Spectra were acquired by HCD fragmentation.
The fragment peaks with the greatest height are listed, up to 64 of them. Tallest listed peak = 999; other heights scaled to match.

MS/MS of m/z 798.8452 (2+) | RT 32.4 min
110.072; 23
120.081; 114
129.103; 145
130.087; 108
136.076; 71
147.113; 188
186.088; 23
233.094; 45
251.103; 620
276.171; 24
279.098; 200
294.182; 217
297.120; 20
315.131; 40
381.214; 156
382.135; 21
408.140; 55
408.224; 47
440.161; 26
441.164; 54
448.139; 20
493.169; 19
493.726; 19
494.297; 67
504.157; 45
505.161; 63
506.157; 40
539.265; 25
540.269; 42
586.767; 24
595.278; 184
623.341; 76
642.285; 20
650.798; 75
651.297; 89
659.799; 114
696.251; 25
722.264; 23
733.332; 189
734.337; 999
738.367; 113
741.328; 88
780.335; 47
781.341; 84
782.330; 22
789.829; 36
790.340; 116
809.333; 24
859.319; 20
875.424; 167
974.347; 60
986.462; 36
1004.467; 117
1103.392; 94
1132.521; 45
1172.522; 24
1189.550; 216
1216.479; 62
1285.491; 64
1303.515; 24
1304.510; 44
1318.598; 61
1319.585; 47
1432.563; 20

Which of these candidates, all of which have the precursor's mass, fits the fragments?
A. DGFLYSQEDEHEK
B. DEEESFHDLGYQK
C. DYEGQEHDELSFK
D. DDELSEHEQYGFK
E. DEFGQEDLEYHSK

C. Per candidate, the matched b and y ions number 2 for A, 2 for B, 22 for C, 4 for D and 2 for E.

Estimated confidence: very high
Peaks accounted for: 147.113: y1 | 294.182: y2 | 381.214: y3 | 494.297: y4 | 623.341: y5 | 738.367: y6 | 875.424: y7 | 1004.467: y8 | 1132.521: y9 | 1189.550: y10 | 595.278: y10++ | 1318.598: y11 | 659.799: y11++ | 741.328: y12++ | 279.098: b2 | 408.140: b3 | 722.264: b6 | 859.319: b7 | 974.347: b8 | 1103.392: b9 | 1216.479: b10 | 1303.515: b11 | 129.103: y1-H2O | 130.087: y1-NH3 | 276.171: y2-H2O | 986.462: y8-H2O | 1172.522: y10-NH3 | 586.767: y10-NH3++ | 650.798: y11-H2O++ | 1285.491: b11-H2O | 1432.563: b12-H2O | 251.103: a2 | 186.088: int GQ | 297.120: int EGQ-H2O | 315.131: int EGQ | 382.135: int EHD | 110.072: immonium H | 120.081: immonium F | 136.076: immonium Y | 651.297: y11-H2O++ M+1